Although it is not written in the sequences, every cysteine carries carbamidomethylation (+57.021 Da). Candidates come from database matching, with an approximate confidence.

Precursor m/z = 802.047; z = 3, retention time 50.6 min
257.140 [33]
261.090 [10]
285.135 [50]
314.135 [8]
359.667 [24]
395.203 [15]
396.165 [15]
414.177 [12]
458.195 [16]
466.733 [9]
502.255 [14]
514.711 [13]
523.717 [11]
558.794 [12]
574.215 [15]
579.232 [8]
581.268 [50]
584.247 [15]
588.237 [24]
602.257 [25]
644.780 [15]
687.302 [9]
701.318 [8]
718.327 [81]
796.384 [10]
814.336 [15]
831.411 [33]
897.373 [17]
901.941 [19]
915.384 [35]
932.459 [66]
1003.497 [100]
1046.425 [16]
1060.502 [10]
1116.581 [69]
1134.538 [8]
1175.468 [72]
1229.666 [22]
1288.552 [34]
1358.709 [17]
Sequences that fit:
  HFESTPDTMEIIATIHGEGYR (confidence 99%)
PTMs: none | Chemical formula: C105H158N28O35S | Calculated mass: 2403.1165 Da | Bond coverage: 14 of 20 | Protein match: Aerobic respiration control protein ArcA (arcA, A0A6L9JUT7) | Organism: Photorhabdus laumondii | Order taken from the database: H1-F2, S4-T5, P6-D7, G17-E18, G19-R21
Peak assignments:
- y9, 1003.50
- y6, 718.33
- b10, 1175.47
- y10, 1116.58
- y8, 932.46
- y5, 581.27
- b2, 285.14
- b8, 915.38
- b11, 1288.55
- a2, 257.14
- y7, 831.41
- b5, 602.26
- b10(2+), 588.24
- y6(2+), 359.67
- y11, 1229.67
- y16(2+), 901.94
- y12, 1358.71
- b8-H2O, 897.37
- b8(2+), 458.20
- b9, 1046.43
- b7, 814.34
- int(PDTME), 574.22
- b3-H2O, 396.17
- y3, 395.20
- b11(2+), 644.78
- b5-H2O, 584.25
- y9(2+), 502.26
- b9-H2O(2+), 514.71
- b3, 414.18
- y10(2+), 558.79
- b9(2+), 523.72
- int(ME), 261.09
- y19(2+), 1060.50
- y8(2+), 466.73
- int(PDTMEI), 687.30
- int(TPD), 314.14
- b10-H2O(2+), 579.23
- b12(2+), 701.32

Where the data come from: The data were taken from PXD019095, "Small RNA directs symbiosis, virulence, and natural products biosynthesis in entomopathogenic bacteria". organism=Photorhabdus laumondii. Proteolysis: trypsin. The mass spectrometer used for acquisition was Q Exactive.